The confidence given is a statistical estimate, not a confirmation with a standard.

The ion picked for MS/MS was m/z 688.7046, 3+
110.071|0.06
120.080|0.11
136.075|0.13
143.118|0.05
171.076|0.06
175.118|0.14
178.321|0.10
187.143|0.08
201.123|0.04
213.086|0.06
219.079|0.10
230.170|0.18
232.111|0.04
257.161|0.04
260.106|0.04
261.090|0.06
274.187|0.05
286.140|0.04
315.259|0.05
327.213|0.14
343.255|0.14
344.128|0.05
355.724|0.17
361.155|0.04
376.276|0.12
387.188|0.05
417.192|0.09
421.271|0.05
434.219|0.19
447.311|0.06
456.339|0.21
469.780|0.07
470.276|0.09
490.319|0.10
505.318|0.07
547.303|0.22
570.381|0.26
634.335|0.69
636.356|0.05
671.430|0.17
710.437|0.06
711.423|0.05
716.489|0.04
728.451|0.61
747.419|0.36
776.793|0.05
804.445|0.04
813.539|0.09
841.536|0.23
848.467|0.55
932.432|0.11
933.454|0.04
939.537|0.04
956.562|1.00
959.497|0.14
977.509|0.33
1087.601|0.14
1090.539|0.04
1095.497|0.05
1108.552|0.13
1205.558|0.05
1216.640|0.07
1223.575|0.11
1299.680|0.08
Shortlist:
* [TMT6plex]-ILNTGLDMETLSIC[Carbamidomethyl]VR | confident
Molecular formula: C85[13C]4H155N22[15N]O28S2; Monoisotopic mass: 2063.0958 Da; Precursor error: -1.8 ppm; Cleavages seen: 15 of 15; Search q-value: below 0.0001; Source protein: Mitotic-spindle organizing protein 1 (MZT1, Q08AG7); Protein positions: 34-49; Protein's organism: Homo sapiens; Measured neutral mass: 2063.092 Da
Labelled peaks:
- y1, 175.12
- int. LS, 201.12
- cleaved tag, 230.17
- int. C[Carbamidomethyl]V-CO, 232.11
- y2-NH3, 257.16
- int. C[Carbamidomethyl]V, 260.11
- int. ME, 261.09
- y2, 274.19
- int. GLD, 286.14
- a1, 315.26
- b1, 343.26
- int. SIC[Carbamidomethyl], 361.16
- int. TGLD, 387.19
- y3-NH3, 417.19
- y3, 434.22
- b2, 456.34
- y4, 547.30
- b3, 570.38
- y5, 634.34
- b4, 671.43
- b5-H2O, 710.44
- b5-NH3, 711.42
- b5, 728.45
- y6, 747.42
- a6, 813.54
- b6, 841.54
- y7, 848.47
- b7-NH3, 939.54
- b7, 956.56
- y8-H2O, 959.50
- y8, 977.51
- b8, 1087.60
- y9-H2O, 1090.54
- y9, 1108.55
- y10-H2O, 1205.56
- b9, 1216.64
- y10, 1223.58
- b10-H2O, 1299.68

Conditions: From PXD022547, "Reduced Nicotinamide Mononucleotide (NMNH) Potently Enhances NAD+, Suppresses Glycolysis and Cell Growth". Species sampled: Homo sapiens. Experimental condition: material: cultured cells. Enzyme used for proteolysis: trypsin. MS instrument: Orbitrap Fusion Lumos | fragmentation: HCD.